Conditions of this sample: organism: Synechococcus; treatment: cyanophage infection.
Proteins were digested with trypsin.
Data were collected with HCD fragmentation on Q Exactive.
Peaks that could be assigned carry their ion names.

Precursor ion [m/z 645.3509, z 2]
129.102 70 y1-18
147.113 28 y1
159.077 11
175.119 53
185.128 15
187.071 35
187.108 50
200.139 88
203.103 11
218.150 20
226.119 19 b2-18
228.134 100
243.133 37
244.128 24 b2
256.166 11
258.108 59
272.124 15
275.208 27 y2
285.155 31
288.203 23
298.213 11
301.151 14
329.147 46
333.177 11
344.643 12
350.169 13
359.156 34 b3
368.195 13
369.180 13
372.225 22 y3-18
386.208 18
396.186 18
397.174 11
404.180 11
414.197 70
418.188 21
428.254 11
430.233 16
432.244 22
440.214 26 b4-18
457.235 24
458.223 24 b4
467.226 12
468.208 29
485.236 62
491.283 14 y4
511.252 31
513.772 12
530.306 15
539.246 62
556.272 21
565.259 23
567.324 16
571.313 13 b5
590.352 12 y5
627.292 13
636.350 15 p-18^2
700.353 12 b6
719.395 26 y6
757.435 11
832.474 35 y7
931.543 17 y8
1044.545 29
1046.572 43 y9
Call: GK[Carboxymethyl]DVIEVTDKK
Estimated confidence: 0.70
Alternatives: other (confidence 0.30)